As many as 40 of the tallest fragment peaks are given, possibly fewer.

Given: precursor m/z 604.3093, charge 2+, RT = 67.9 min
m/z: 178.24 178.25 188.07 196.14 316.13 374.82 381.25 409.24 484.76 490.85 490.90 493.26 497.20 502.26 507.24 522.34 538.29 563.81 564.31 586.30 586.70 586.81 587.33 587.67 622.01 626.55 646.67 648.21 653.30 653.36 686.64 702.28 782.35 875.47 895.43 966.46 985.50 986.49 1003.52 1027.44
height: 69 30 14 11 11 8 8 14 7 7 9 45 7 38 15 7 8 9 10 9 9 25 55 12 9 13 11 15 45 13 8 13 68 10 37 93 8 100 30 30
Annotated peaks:
- y3 +YEW, 497.20
- y4 +R, 653.30
- y5 +E, 782.35
- y6 +L, 895.43
- y7 +A, 966.46
- b8, 1003.52
- b8++, 502.26
- y2-H2O, 316.13
- b4-NH3, 409.24
- b5-NH3, 538.29
- b8-NH3, 986.49
- b8-H2O++, 493.26
First choice: QLALERYEW
Confidence in the match: firm, 99%
Alternative assignments: n/a
Chemical formula: C56H82N14O16 | Calculated monoisotopic mass: 1206.6033 Da | Precursor error: +0.6 ppm | Share of listed intensity explained: 53% | Cleavages seen: 6 of 8 | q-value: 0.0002 | Observed mass: 1206.604 Da | Order not fixed by the main ion series: Q1-L2, Y7-E8

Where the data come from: Sample: Homo sapiens. The spectra come from peptides that were not subjected to protease digestion. Fragment ions were generated by CID.